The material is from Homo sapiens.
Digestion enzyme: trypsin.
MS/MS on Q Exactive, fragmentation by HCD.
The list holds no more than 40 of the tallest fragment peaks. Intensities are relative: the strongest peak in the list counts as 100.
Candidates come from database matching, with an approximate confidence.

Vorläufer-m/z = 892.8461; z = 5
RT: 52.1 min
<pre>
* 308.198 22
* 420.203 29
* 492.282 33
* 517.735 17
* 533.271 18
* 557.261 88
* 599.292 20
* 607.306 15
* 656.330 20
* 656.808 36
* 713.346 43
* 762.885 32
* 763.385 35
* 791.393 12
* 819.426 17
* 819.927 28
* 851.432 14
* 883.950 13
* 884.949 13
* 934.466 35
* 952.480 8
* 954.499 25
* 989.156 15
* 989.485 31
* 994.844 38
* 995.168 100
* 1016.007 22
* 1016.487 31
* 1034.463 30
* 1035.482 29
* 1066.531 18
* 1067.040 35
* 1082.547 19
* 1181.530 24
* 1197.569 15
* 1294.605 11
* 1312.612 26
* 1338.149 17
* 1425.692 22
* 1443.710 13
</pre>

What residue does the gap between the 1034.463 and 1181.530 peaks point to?
A difference of 147.067 is observed; it matches phenylalanine (F), residue mass 147.068.

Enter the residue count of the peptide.
39 residues in total.

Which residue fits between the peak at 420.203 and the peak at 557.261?
The gap comes to 137.058. The residue that fits is histidine (H), residue mass 137.059.

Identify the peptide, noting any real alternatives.
LWESMSTQAFLPSPPLPSDMLTYTELVLDDQGQLVHMNR, strong

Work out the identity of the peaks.
| m/z | ion |
|---|---|
| 557.261 | y4 |
| 713.346 | y12^2 |
| 994.844 | y26^3 |
| 656.808 | y11^2 |
| 763.385 | y13^2+i |
| 934.466 | y16^2 |
| 1067.040 | y18^2+i |
| 492.282 | internal PSPPL |
| 762.885 | y13^2 |
| 1034.463 | b9 |
| 420.203 | y3 |
| 819.927 | y14^2+i |
| 1312.612 | y11 |
| 954.499 | y8 |
| 1181.530 | b10 |
| 1425.692 | y12 |
| 1016.007 | y17^2 |
| 308.198 | internal PPL |
| 599.292 | y10^2 |
| 656.330 | y5 |
| 1082.547 | y9 |
| 1066.531 | y18^2 |
| 533.271 | y9-NH3^2 |
| 819.426 | y14^2 |
| 1338.149 | y23^2 |
| 607.306 | internal PPLPSD |
| 1197.569 | y10 |
| 883.950 | y15^2 |
| 1294.605 | b11 |

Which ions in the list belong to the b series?
b9, b10 and b11.

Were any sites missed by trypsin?
Missed cleavages: none.

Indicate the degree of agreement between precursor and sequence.
The error is +9.0 ppm, given a calculated m/z of 892.8380.